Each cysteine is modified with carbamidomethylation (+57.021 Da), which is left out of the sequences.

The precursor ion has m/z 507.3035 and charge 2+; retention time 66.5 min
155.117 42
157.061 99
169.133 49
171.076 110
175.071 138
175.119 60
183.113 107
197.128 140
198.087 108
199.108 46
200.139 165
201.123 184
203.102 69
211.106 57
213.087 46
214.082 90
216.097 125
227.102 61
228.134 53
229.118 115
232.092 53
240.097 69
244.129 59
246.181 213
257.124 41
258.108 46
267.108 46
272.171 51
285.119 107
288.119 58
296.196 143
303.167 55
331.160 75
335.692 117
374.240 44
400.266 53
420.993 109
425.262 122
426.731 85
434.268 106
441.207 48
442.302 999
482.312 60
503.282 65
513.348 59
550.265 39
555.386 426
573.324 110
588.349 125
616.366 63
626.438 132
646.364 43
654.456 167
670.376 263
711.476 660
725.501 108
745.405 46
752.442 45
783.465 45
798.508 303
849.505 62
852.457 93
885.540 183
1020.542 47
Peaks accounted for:
- y2 +VK, 246.181
- y4 +PV, 442.302
- y5 +I, 555.386
- y6 +V, 654.456
- y7 +G, 711.476
- y8 +S, 798.508
- y9 +S, 885.540
- b3 +GAS, 216.097
- y9-H2O++, 434.268
- b3-H2O, 198.087
- b4-H2O, 285.119
- b6-H2O, 441.207
- int(SS-H2O), 157.061
- int(PV-CO), 169.133
- int(SS), 175.071
- int(PV), 197.128
- int(SSG-H2O), 214.082
- int(SSG), 232.092
- int(SGV), 244.129
- int(PVV), 296.196
- int(SSGV), 331.160
Peptide: GASSGVIPVVK
Certainty: confident
Modifications: none
Monoisotopic mass: 1012.5917 Da
Matched intensity: 56%
From protein: Ribonucleoside-diphosphate reductase subunit alpha (nrdA, O66503)
Protein positions: 283-293
Taxon: Aquifex aeolicus
Neutral mass: 1012.592 Da
Order not fixed by the main ion series: G1-A2, P8-V9, V10-K11

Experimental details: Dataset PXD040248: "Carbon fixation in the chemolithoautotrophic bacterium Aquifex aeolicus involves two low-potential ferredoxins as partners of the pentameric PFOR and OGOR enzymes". The sample under study is from Aquifex aeolicus. Conditions of this sample: strain: VF5; material: cells; medium: SME mineral medium with thiosulfate under H2/CO2; time: late exponential phase; extract: total protein extract (5% SDS), S-Trap digestion. The peptides result from digestion with trypsin. Run on Q Exactive, fragmented with HCD.